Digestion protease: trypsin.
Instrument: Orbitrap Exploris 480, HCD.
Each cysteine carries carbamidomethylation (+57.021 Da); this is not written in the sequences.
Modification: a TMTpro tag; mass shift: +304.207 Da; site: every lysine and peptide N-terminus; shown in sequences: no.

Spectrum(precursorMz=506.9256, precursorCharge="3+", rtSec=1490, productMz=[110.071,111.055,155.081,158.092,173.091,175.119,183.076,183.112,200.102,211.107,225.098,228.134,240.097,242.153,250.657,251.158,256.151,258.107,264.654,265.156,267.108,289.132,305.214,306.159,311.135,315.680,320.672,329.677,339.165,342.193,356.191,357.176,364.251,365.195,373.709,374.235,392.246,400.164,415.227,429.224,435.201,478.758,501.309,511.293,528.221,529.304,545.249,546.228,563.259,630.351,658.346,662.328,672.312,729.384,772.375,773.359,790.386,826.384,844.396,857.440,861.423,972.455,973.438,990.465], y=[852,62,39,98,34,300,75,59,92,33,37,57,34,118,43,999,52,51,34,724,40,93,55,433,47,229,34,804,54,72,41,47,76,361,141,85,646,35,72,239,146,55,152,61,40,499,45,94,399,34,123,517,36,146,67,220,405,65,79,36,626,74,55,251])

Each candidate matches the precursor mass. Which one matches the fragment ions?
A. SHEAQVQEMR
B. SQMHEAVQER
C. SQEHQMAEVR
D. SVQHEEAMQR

Chosen: A (SHEAQVQEMR).

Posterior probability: 0.99
Explained peaks: 110.071 [H immonium], 158.092 [y1-NH3], 175.119 [y1], 200.102 [AQ internal], 228.134 [QV internal], 240.097 [QE-H2O internal], 256.151 [b2-H2O(2+)], 258.107 [QE internal], 265.156 [b2(2+)], 267.108 [HE internal], 289.132 [y2-NH3], 305.214 [whole tag], 306.159 [y2], 320.672 [b3-H2O(2+)], 329.677 [b3(2+)], 339.165 [VQE-H2O internal], 356.191 [b4-H2O(2+)], 357.176 [VQE internal], 364.251 [a1], 365.195 [b4(2+)], 392.246 [b1], 429.224 [b5(2+)], 435.201 [y3], 478.758 [b6(2+)], 501.309 [a2], 511.293 [b2-H2O], 529.304 [b2], 545.249 [y4-H2O], 546.228 [y4-NH3], 563.259 [y4], 630.351 [a3], 658.346 [b3], 662.328 [y5], 729.384 [b4], 772.375 [y6-H2O], 773.359 [y6-NH3], 790.386 [y6], 844.396 [y7-NH3], 857.440 [b5], 861.423 [y7], 972.455 [y8-H2O], 973.438 [y8-NH3], 990.465 [y8]